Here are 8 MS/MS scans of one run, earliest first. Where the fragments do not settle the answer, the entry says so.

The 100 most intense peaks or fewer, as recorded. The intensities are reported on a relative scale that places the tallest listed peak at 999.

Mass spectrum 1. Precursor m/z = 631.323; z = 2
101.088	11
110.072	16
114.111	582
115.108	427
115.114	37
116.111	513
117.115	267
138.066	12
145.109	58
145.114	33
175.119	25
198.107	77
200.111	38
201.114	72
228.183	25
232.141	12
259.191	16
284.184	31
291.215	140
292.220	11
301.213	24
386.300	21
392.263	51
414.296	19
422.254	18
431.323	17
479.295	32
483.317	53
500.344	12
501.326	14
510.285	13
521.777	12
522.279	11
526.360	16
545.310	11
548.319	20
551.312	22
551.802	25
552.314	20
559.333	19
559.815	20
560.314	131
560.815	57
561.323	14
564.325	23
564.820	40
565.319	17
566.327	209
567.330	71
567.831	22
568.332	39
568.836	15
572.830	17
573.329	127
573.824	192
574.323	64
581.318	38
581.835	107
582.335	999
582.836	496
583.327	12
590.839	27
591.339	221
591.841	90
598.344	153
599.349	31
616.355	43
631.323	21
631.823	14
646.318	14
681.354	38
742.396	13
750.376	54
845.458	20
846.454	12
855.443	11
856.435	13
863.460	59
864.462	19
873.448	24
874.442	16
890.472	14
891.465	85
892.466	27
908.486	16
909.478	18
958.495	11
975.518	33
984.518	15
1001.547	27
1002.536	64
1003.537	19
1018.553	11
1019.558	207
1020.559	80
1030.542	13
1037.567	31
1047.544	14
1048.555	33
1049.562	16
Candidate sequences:
1. [iTRAQ4plex]-RLS[Phospho]DSSTK[iTRAQ4plex] (confidence 0.95)
2. [iTRAQ4plex]-RLSDS[Phospho]STK[iTRAQ4plex] (confidence 0.05)
Calculated monoisotopic mass: 1260.6319 Da
Peak labels, taking the likeliest candidate:
mz,ion
114.111,reporter ion
115.108,reporter ion
115.114,reporter ion
116.111,reporter ion
117.115,reporter ion
145.109,tag ion
291.215,y1
292.220,y1 M+1
301.213,b1
386.300,a2
392.263,y2
414.296,b2
479.295,y3
483.317,b3-H3PO4
548.319,y4-H2O
566.327,y4
567.330,y4 M+1
568.332,y4 M+2
582.335,prec-H3PO4++
582.836,prec-H3PO4++ M+1
598.344,b4-H3PO4
599.349,b4-H3PO4 M+1
631.323,prec++
631.823,prec++ M+1
681.354,y5
750.376,y6-H3PO4
863.460,y7-H3PO4
864.462,y7-H3PO4 M+1
873.448,b7-H3PO4

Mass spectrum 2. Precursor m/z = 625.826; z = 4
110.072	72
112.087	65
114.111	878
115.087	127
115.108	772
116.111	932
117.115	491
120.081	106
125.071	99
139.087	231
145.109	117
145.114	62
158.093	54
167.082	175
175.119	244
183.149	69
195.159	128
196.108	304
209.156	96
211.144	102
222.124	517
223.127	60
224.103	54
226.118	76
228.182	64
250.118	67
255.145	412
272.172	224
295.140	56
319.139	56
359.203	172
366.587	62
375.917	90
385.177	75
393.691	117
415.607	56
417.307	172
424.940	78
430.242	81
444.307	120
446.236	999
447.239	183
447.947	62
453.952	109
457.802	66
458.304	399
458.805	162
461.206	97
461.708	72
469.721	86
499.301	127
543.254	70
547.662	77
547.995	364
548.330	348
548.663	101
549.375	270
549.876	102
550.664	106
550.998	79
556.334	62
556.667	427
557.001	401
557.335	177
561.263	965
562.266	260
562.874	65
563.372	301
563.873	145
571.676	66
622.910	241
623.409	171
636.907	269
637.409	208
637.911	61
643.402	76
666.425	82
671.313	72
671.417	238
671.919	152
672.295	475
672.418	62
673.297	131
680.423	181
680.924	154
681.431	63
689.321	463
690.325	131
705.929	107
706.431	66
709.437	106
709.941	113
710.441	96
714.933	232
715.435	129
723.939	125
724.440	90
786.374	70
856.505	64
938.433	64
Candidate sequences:
1. [iTRAQ4plex]-K[iTRAQ4plex]PEK[iTRAQ4plex]PLFSSTS[Phospho]PQDSSPR (confidence 0.60)
2. [iTRAQ4plex]-K[iTRAQ4plex]PEK[iTRAQ4plex]PLFSS[Phospho]TSPQDSSPR (confidence 0.15)
3. [iTRAQ4plex]-K[iTRAQ4plex]PEK[iTRAQ4plex]PLFS[Phospho]STSPQDSSPR (confidence 0.10)
4. [iTRAQ4plex]-K[iTRAQ4plex]PEK[iTRAQ4plex]PLFSST[Phospho]SPQDSSPR (confidence 0.10)
Peak labels, taking the likeliest candidate:
mz,ion
112.087,imm. R-NH3
114.111,reporter ion
115.108,reporter ion
116.111,reporter ion
117.115,reporter ion
120.081,imm. F
145.109,tag ion
158.093,y1-NH3
175.119,y1
183.149,int PL-CO
209.156,b1++
211.144,int PL
226.118,int PQ
255.145,y2-NH3
272.172,y2
359.203,y3
375.917,b6+++
385.177,y7-NH3++
393.691,y7++
417.307,b1
424.940,b7+++
446.236,y4
447.239,y4 M+1
453.952,b8+++
458.304,b4++
458.805,b4++ M+1
499.301,int PEK[iTRAQ4plex]
543.254,y5-H2O
561.263,y5
562.266,y5 M+1
563.372,b6++
563.873,b6++ M+1
636.907,b7++
637.409,b7++ M+1
637.911,b7++ M+2
643.402,b3
671.313,y6-H2O
671.417,b8-H2O++
671.919,b8-H2O++ M+1
672.295,y6-NH3
672.418,b8-H2O++ M+2
673.297,y6-NH3 M+1
680.423,b8++
680.924,b8++ M+1
681.431,b8++ M+2
689.321,y6
690.325,y6 M+1
709.437,int PEK[iTRAQ4plex]PL
710.441,int PEK[iTRAQ4plex]PL M+1
714.933,b9-H2O++
715.435,b9-H2O++ M+1
723.939,b9++
724.440,b9++ M+1
786.374,y7
856.505,int PEK[iTRAQ4plex]PLF

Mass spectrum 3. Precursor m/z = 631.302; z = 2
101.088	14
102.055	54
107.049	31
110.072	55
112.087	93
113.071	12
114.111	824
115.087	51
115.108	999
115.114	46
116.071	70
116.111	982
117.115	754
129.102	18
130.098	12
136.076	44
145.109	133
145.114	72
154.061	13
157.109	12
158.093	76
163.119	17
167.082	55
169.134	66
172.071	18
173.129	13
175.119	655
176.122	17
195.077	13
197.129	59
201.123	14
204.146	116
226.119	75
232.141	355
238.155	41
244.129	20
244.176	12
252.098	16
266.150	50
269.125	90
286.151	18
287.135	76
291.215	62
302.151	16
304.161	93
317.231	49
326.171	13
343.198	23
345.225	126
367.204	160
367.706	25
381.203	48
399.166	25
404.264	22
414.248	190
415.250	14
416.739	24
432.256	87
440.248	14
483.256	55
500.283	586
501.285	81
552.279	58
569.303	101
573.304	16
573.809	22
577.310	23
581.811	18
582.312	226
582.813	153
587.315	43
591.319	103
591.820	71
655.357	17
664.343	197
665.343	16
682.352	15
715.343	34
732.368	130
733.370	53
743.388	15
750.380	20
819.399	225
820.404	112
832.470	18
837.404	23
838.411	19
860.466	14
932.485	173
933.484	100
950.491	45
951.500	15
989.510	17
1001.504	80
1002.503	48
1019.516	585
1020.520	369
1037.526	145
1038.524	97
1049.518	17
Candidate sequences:
1. [iTRAQ4plex]-SLSYS[Phospho]PVER (confidence 0.95)
Calculated monoisotopic mass: 1260.5873 Da
Peak labels:
mz,ion
102.055,imm. E
112.087,imm. R-NH3
114.111,reporter ion
115.108,reporter ion
115.114,reporter ion
116.111,reporter ion
117.115,reporter ion
136.076,imm. Y
145.109,tag ion
157.109,y1-H2O
158.093,y1-NH3
169.134,int PV-CO
173.129,int LS-CO
175.119,y1
176.122,y1 M+1
197.129,int PV
201.123,int LS
204.146,a1
232.141,b1
286.151,y2-H2O
287.135,y2-NH3
304.161,y2
317.231,a2
326.171,int PVE
345.225,b2
404.264,a3
414.248,b3-H2O
415.250,b3-H2O M+1
432.256,b3
483.256,y4-NH3
500.283,y4
501.285,y4 M+1
569.303,y5-H3PO4
577.310,b4-H2O
582.312,prec-H3PO4++
582.813,prec-H3PO4++ M+1
664.343,b5-H3PO4
665.343,b5-H3PO4 M+1
732.368,y6-H3PO4
733.370,y6-H3PO4 M+1
819.399,y7-H3PO4
820.404,y7-H3PO4 M+1
860.466,b7-H3PO4
932.485,y8-H3PO4
933.484,y8-H3PO4 M+1
989.510,b8-H3PO4

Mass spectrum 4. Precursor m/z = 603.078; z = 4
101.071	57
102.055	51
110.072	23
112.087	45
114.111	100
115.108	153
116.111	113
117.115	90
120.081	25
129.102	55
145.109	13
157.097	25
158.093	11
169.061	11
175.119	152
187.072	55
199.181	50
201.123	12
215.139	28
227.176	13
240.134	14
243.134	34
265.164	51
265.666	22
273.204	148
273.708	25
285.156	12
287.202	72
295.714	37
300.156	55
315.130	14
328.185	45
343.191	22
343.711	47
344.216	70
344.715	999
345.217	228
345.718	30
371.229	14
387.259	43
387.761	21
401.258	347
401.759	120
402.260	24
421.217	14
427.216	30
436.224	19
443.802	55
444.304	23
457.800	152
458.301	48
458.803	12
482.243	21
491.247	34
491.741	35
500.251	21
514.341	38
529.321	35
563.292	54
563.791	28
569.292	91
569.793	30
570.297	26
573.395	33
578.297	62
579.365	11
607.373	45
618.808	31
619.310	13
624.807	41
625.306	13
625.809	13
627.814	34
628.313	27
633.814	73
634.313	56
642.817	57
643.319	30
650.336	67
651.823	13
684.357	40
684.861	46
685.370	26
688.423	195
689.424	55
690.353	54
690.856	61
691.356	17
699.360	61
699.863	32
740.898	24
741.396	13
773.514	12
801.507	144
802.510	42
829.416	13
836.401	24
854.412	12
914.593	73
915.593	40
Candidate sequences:
1. [iTRAQ4plex]-K[iTRAQ4plex]GVDLLLEGVQGESS[Phospho]PTRR (confidence 0.75)
2. [iTRAQ4plex]-K[iTRAQ4plex]GVDLLLEGVQGES[Phospho]SPTRR (confidence 0.15)
Peak labels, taking the likeliest candidate:
mz,ion
101.071,imm. Q
102.055,imm. E
112.087,imm. R-NH3
114.111,reporter ion
115.108,reporter ion
116.111,reporter ion
117.115,reporter ion
129.102,int GV-CO
145.109,tag ion
157.097,int GV
158.093,y1-NH3
169.061,int EG-H2O
175.119,y1
187.072,int EG
199.181,int LL-CO
215.139,int LE-CO
227.176,int LL
243.134,int LE
265.164,y4++
265.666,y4++ M+1
285.156,int GVQ
287.202,b3++
300.156,int LEG
315.130,int QGE
328.185,int VDL
343.191,y6-H3PO4++
344.715,b4++
345.217,b4++ M+1
345.718,b4++ M+2
401.258,b5++
401.759,b5++ M+1
402.260,b5++ M+2
436.224,y8-H3PO4++
457.800,b6++
458.301,b6++ M+1
458.803,b6++ M+2
500.251,y9-H3PO4++
514.341,b7++
529.321,y4
573.395,b3
578.297,y11-H3PO4++
607.373,b9++
642.817,y12-H3PO4++
643.319,y12-H3PO4++ M+1
688.423,b4
689.424,b4 M+1
699.360,y13-H3PO4++
699.863,y13-H3PO4++ M+1
773.514,a5
801.507,b5
802.510,b5 M+1
914.593,b6
915.593,b6 M+1

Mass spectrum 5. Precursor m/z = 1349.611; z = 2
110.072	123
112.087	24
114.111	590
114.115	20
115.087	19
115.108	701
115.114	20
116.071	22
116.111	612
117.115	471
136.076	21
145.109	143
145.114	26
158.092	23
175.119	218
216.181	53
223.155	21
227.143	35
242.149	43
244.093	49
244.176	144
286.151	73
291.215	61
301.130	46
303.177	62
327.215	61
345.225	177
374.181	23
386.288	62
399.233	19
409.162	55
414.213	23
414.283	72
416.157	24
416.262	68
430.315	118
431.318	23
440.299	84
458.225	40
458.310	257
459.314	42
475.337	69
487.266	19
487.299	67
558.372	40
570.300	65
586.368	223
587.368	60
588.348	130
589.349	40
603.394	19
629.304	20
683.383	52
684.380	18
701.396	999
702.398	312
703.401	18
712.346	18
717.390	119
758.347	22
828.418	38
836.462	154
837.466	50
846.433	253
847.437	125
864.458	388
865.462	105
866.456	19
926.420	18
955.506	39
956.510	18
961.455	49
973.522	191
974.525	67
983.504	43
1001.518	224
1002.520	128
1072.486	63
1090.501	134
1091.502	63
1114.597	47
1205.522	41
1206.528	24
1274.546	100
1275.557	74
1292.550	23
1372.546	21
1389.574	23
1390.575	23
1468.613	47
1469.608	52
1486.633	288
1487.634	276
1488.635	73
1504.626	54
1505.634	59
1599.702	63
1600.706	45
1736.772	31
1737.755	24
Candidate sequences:
1. [iTRAQ4plex]-VTLQDYHLPDS[Phospho]DEDEETAIQR (confidence 0.99)
Calculated monoisotopic mass: 2697.1929 Da
Peak labels:
mz,ion
110.072,imm. H
112.087,imm. R-NH3
114.111,reporter ion
114.115,reporter ion
115.108,reporter ion
115.114,reporter ion
116.111,reporter ion
117.115,reporter ion
136.076,imm. Y
145.109,tag ion
158.092,y1-NH3
175.119,y1
216.181,a1
242.149,int LQ
244.093,int QD
244.176,b1
286.151,y2-NH3
301.130,int YH
303.177,y2
327.215,b2-H2O
345.225,b2
399.233,y3-NH3
414.213,int YHL
416.157,int DYH
416.262,y3
430.315,a3
431.318,a3 M+1
440.299,b3-H2O
458.225,int TLQD
458.310,b3
459.314,b3 M+1
487.299,y4
558.372,a4
586.368,b4
587.368,b4 M+1
588.348,y5
589.349,y5 M+1
683.383,b5-H2O
701.396,b5
702.398,b5 M+1
703.401,b5 M+2
717.390,y6
828.418,y7-H2O
836.462,a6
837.466,a6 M+1
846.433,y7
847.437,y7 M+1
864.458,b6
865.462,b6 M+1
961.455,y8
973.522,a7
974.525,a7 M+1
983.504,b7-H2O
1001.518,b7
1002.520,b7 M+1
1072.486,y9-H2O
1090.501,y9
1091.502,y9 M+1
1114.597,b8
1205.522,y10
1206.528,y10 M+1
1274.546,y11-H3PO4
1275.557,y11-H3PO4 M+1
1389.574,y12-H3PO4
1390.575,y12-H3PO4 M+1
1486.633,y13-H3PO4
1487.634,y13-H3PO4 M+1
1488.635,y13-H3PO4 M+2
1599.702,y14-H3PO4
1600.706,y14-H3PO4 M+1
1736.772,y15-H3PO4

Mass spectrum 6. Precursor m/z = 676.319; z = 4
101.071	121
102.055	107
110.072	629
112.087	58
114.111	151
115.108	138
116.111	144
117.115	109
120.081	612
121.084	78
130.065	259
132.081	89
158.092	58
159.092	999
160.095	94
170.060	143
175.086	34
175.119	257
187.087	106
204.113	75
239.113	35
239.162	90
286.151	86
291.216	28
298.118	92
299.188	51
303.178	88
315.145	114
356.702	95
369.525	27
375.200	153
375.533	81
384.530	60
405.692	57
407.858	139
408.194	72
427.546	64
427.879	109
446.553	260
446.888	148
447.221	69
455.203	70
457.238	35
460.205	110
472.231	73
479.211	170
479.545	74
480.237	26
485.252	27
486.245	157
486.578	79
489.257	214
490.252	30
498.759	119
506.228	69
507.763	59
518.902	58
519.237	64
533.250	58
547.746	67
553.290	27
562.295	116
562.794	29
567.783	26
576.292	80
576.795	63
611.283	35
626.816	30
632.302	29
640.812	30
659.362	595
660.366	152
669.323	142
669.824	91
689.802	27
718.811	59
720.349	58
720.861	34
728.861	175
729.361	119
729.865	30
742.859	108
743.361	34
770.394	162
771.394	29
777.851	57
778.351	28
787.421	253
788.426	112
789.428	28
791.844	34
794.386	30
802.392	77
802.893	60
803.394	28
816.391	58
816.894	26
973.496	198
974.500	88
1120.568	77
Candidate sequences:
1. [iTRAQ4plex]-RRAS[Phospho]DSNTHEGFFWQGLWQR (confidence 0.99)
Calculated monoisotopic mass: 2701.2421 Da
Peak labels:
mz,ion
101.071,imm. Q
102.055,imm. E
110.072,imm. H
112.087,imm. R-NH3
114.111,reporter ion
115.108,reporter ion
116.111,reporter ion
117.115,reporter ion
120.081,imm. F
121.084,imm. F M+1
158.092,y1-NH3
159.092,imm. W
160.095,imm. W M+1
175.119,y1
239.113,int TH
286.151,y2-NH3
299.188,b4-H3PO4++
303.178,y2
315.145,int WQ
356.702,b5-H3PO4++
405.692,b5++
457.238,b7-H3PO4++
460.205,b10+++
472.231,y3-NH3
479.211,b11+++
479.545,b11+++ M+1
485.252,int WQGL
489.257,y3
506.228,b7++
507.763,b8-H3PO4++
519.237,int FWQG
547.746,b8-H2O++
576.292,b9-H3PO4++
576.795,b9-H3PO4++ M+1
640.812,b10-H3PO4++
659.362,y5
660.366,y5 M+1
669.323,b11-H3PO4++
669.824,b11-H3PO4++ M+1
689.802,b10++
742.859,b12-H3PO4++
743.361,b12-H3PO4++ M+1
770.394,y6-NH3
771.394,y6-NH3 M+1
787.421,y6
788.426,y6 M+1
789.428,y6 M+2
791.844,b12++
816.391,b13-H3PO4++
816.894,b13-H3PO4++ M+1
973.496,y7
974.500,y7 M+1
1120.568,y8

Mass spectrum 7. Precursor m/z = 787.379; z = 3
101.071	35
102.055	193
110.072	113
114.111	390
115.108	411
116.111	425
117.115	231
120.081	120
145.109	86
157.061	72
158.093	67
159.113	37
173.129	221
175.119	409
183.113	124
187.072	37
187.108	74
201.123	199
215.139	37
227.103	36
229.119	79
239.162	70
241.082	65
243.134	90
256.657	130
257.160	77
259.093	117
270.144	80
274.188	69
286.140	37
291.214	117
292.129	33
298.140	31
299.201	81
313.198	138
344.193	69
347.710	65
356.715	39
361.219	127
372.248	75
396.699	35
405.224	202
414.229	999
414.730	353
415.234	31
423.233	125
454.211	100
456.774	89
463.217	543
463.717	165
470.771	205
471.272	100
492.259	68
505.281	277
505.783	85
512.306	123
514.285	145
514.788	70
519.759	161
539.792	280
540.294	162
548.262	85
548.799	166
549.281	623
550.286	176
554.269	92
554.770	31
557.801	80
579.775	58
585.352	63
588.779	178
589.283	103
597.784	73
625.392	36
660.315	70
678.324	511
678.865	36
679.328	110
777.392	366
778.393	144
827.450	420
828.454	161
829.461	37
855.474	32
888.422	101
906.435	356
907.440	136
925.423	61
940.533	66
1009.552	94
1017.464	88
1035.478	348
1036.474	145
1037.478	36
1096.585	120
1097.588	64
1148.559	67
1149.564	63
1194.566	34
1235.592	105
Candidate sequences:
1. [iTRAQ4plex]-ARAS[Phospho]LSDLSSLEEVEGMSVR (confidence 0.99)
Calculated monoisotopic mass: 2359.1212 Da
Peak labels:
mz,ion
102.055,imm. E
114.111,reporter ion
115.108,reporter ion
116.111,reporter ion
117.115,reporter ion
145.109,tag ion
158.093,y1-NH3
159.113,int SV-CO
173.129,int LS-CO
175.119,y1
183.113,int LS-H2O
187.072,int EG
187.108,int SV
201.123,int LS
215.139,int LE-CO
229.119,int DL
241.082,int EE-H2O
243.134,int LE
256.657,b4-H3PO4++
257.160,b4-H3PO4++ M+1
259.093,int EE
274.188,y2
286.140,int VEG
313.198,b5-H3PO4++
344.193,y3-NH3
356.715,b6-H3PO4++
361.219,y3
372.248,b2
396.699,b6-H2O++
414.229,b7-H3PO4++
414.730,b7-H3PO4++ M+1
415.234,b7-H3PO4++ M+2
454.211,b7-H2O++
463.217,b7++
463.717,b7++ M+1
470.771,b8-H3PO4++
471.272,b8-H3PO4++ M+1
492.259,y4
512.306,b4-H3PO4
514.285,b9-H3PO4++
514.788,b9-H3PO4++ M+1
519.759,b8++
549.281,y5
550.286,y5 M+1
554.269,b9-H2O++
554.770,b9-H2O++ M+1
557.801,b10-H3PO4++
597.784,b10-H2O++
625.392,b5-H3PO4
660.315,y6-H2O
678.324,y6
678.865,b12-H3PO4++
679.328,y6 M+1
777.392,y7
778.393,y7 M+1
827.450,b7-H3PO4
828.454,b7-H3PO4 M+1
829.461,b7-H3PO4 M+2
888.422,y8-H2O
906.435,y8
907.440,y8 M+1
925.423,b7
940.533,b8-H3PO4
1017.464,y9-H2O
1035.478,y9
1036.474,y9 M+1
1037.478,y9 M+2
1148.559,y10
1149.564,y10 M+1
1194.566,b10-H2O
1235.592,y11

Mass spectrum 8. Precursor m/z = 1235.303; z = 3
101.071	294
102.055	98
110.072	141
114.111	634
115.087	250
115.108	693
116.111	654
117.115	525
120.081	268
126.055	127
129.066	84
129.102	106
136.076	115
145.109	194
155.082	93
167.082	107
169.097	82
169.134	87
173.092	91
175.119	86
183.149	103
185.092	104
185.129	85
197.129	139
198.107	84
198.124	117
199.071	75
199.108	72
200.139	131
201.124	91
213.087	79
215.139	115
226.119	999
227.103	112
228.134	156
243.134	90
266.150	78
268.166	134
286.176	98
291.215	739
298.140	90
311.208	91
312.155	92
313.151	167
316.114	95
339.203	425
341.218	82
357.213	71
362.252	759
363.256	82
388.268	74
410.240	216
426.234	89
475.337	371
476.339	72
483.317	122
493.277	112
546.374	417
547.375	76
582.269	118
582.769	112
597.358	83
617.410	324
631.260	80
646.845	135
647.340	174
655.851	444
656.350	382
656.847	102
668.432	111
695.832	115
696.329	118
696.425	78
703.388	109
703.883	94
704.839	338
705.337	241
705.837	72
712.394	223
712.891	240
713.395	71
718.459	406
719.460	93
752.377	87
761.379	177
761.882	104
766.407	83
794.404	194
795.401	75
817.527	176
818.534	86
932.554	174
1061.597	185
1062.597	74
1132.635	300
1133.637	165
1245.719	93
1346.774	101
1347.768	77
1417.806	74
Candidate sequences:
1. [iTRAQ4plex]-RLS[Phospho]NVSSSGS[Phospho]INLLESPQLATLAEDVTAALAK[iTRAQ4plex] (confidence 0.30)
2. [iTRAQ4plex]-RLS[Phospho]NVS[Phospho]SSGSINLLESPQLATLAEDVTAALAK[iTRAQ4plex] (confidence 0.25)
3. [iTRAQ4plex]-RLS[Phospho]NVSS[Phospho]SGSINLLESPQLATLAEDVTAALAK[iTRAQ4plex] (confidence 0.20)
4. [iTRAQ4plex]-RLS[Phospho]NVSSS[Phospho]GSINLLESPQLATLAEDVTAALAK[iTRAQ4plex] (confidence 0.15)
Peak labels, taking the likeliest candidate:
mz,ion
101.071,imm. Q
102.055,imm. E
114.111,reporter ion
115.108,reporter ion
116.111,reporter ion
117.115,reporter ion
145.109,tag ion
268.166,int LAT-H2O
286.176,int LAT
291.215,y1
313.151,int SPQ
316.114,int AED
339.203,int PQL
341.218,int INL
357.213,int ATLA
362.252,y2
363.256,y2 M+1
410.240,int PQLA
426.234,int SPQL
475.337,y3
476.339,y3 M+1
483.317,b3-H3PO4
546.374,y4
547.375,y4 M+1
597.358,b4-H3PO4
617.410,y5
631.260,b10-H2O++
696.425,b5-H3PO4
704.839,b12-H3PO4++
705.337,b12-H3PO4++ M+1
705.837,b12-H3PO4++ M+2
718.459,y6
719.460,y6 M+1
761.379,b13-H3PO4++
761.882,b13-H3PO4++ M+1
766.407,a5
794.404,b5
795.401,b5 M+1
817.527,y7
818.534,y7 M+1
932.554,y8
1061.597,y9
1062.597,y9 M+1
1132.635,y10
1133.637,y10 M+1
1245.719,y11
1346.774,y12
1347.768,y12 M+1
1417.806,y13

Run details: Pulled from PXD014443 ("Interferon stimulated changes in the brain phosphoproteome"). The sample material stems from Mus musculus. Conditions of this sample: material: primary astrocytes; extract: singly phosphorylated peptides; fraction: 2. The sample was digested using trypsin. Analysis was carried out on Q Exactive.